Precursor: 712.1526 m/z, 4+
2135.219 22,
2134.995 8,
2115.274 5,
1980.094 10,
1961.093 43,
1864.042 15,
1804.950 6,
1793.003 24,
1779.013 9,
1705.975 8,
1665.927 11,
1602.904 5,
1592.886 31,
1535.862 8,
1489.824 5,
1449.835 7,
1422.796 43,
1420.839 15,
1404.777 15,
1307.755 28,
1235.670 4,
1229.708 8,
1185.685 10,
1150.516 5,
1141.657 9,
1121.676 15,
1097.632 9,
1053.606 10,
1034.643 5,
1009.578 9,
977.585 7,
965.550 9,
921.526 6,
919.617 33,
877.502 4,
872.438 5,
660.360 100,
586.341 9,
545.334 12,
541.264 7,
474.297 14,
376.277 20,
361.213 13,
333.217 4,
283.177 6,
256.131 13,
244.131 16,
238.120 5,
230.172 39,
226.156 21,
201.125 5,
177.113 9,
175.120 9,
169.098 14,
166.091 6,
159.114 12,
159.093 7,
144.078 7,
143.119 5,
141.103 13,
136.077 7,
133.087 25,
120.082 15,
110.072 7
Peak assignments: 159.093 (imm(W)) | 230.172 (intact tag) | 238.120 (internal-PAS-H2O) | 256.131 (internal-PAS) | 376.277 (y1) | 541.264 (internal-PASLGD) | 919.617 (y3) | 1034.643 (y4) | 1053.606 (b8) | 1121.676 (y5) | 1235.670 (b18²⁺) | 1307.755 (y6) | 1420.839 (y7) | 1535.862 (y8) | 1592.886 (y9) | 1705.975 (y10) | 1793.003 (y11) | 1864.042 (y12) | 1961.093 (y13)
Candidates, best first:
- MLADPK[TMT6plex]PASLGDIWSDWK[TMT6plex]K[TMT6plex]: confident, 99%
Formula: C123[13C]12H212N27[15N]3O34S; Precursor error: -0.1 ppm; Intensity explained: 37%; Protein's organism: Cupriavidus necator; Observed mass: 2844.581 Da

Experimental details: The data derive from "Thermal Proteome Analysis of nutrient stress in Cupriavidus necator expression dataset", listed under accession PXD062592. Origin (species): Cupriavidus necator H16. The sample: strain: H16; material: cells. Digestion protease: trypsin. Instrument for these spectra: Q Exactive. These are deconvoluted peaks, so an ion of higher charge, the precursor included, can appear at its 1+ m/z.